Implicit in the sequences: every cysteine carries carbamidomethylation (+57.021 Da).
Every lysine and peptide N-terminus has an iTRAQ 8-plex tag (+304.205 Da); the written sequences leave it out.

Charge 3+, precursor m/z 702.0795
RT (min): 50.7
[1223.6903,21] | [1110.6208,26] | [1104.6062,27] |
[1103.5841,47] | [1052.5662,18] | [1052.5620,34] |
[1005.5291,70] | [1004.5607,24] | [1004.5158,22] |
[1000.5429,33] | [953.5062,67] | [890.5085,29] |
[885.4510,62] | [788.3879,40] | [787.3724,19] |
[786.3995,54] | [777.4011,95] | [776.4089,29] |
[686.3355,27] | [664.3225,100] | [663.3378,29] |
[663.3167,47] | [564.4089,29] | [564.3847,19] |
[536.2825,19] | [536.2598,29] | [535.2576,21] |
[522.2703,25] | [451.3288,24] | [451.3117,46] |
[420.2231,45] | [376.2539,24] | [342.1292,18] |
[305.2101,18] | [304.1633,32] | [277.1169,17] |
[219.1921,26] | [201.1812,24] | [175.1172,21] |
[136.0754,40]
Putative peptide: AYQTANVLFEVLK [good]
Modifications: only the fixed ones
Molecular formula: C84[13C]14H158N22[15N]2O26
Error: -1.1 ppm
Intensity explained: 16%
Bonds covered: 5 of 12
Measured neutral mass: 2103.217 Da
Fragment annotation:
Imm-Y: 136.0754
b1: 376.2539
y1: 451.3117
y2: 564.4089
b6: 953.5062
b7: 1052.5662

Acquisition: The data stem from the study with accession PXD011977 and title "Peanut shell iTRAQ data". The sample under study is from Arachis hypogaea. Conditions of this sample: run type: fraction series; material: shell; extract: high-pH reversed-phase peptide fraction; itraq channels: mixed treatment conditions. Cleaved with trypsin. Instrument of acquisition: TripleTOF 5600.